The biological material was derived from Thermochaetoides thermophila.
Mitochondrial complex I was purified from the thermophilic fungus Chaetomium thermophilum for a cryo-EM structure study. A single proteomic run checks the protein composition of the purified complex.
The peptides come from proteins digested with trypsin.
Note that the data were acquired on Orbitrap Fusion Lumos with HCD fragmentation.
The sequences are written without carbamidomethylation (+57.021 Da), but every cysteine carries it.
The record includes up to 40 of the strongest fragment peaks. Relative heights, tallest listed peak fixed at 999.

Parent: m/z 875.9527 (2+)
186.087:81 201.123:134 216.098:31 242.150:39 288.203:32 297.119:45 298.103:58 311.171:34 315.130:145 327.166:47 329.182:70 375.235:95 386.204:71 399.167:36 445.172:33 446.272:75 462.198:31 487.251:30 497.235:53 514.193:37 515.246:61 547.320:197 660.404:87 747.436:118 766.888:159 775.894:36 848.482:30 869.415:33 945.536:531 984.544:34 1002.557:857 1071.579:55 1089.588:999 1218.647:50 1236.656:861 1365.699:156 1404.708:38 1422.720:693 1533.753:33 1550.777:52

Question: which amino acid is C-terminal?
Arginine (R).

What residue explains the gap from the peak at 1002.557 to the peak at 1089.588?
gap=87.031; residue=serine (S); residue mass=87.032

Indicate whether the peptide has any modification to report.
None.

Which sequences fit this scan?
SLQGEFSGPTSITASLR (confidence 99%)

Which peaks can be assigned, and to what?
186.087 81 int(QG)
201.123 134 b2
216.098 31 n/a
242.150 39 int(LQ)
288.203 32 y2
297.119 45 int(QGE-18)
298.103 58 n/a
311.171 34 b3-18
315.130 145 int(QGE)
327.166 47 n/a
329.182 70 b3
375.235 95 y3
386.204 71 b4
399.167 36 n/a
445.172 33 n/a
446.272 75 y4
462.198 31 int(QGEF)
487.251 30 a5
497.235 53 b5-18
514.193 37 n/a
515.246 61 b5
547.320 197 y5
660.404 87 y6
747.436 118 y7
766.888 159 y15-18^2
775.894 36 y15^2
848.482 30 y8
869.415 33 n/a
945.536 531 y9
984.544 34 y10-18
1002.557 857 y10
1071.579 55 y11-18
1089.588 999 y11
1218.647 50 y12-18
1236.656 861 y12
1365.699 156 y13
1404.708 38 y14-18
1422.720 693 y14
1533.753 33 y15-17
1550.777 52 y15

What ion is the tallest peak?
What appears at m/z 1089.588 is y11, namely the last 11 residues (SGPTSITASLR), charge 1+.